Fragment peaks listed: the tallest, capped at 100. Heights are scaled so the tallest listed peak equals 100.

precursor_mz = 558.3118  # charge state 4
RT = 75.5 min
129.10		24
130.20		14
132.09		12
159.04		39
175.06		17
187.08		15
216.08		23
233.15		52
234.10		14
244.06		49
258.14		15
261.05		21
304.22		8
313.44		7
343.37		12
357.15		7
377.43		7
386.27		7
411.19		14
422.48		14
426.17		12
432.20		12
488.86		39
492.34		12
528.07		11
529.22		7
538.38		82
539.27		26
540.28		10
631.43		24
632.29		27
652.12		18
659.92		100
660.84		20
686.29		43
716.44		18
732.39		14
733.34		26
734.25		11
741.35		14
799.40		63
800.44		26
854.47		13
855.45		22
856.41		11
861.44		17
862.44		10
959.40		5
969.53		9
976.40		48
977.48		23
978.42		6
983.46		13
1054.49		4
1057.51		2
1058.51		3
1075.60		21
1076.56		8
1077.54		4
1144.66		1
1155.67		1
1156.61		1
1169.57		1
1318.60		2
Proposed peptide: FIKPAELLGWVDQTSLKER
Estimated confidence: confident, 99%
Mods: none; Calculated mass: 2229.2158 Da; Matched intensity: 66%; Backbone bonds with an ion: 14 of 18; Observed mass: 2229.218 Da; Stretches of unproven order: F1-I2, K3-P4, A5-E6, S15-L16
Annotation:
- W immonium, 159.04
- y1, 175.06
- a2, 233.15
- b4++, 244.06
- b2, 261.05
- y2, 304.22
- y3, 432.20
- y8++, 488.86
- y9++, 538.38
- y10++, 631.43
- y5, 632.29
- y11++, 659.92
- b6, 686.29
- y12++, 716.44
- y6, 733.34
- y6 isotope, 734.25
- b7, 799.40
- b7 isotope, 800.44
- y7, 861.44
- y7 isotope, 862.44
- y8-NH3, 959.40
- b9, 969.53
- y8, 976.40
- y8 isotope, 977.48
- y9-H2O, 1057.51
- y9-NH3, 1058.51
- y9, 1075.60
- y9 isotope, 1076.56
- b10, 1155.67
- y11, 1318.60

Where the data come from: Proteins were subjected to digestion with trypsin. Spectra from Orbitrap Fusion, fragmentation method HCD. Fragment tolerance: 0.5 m/z.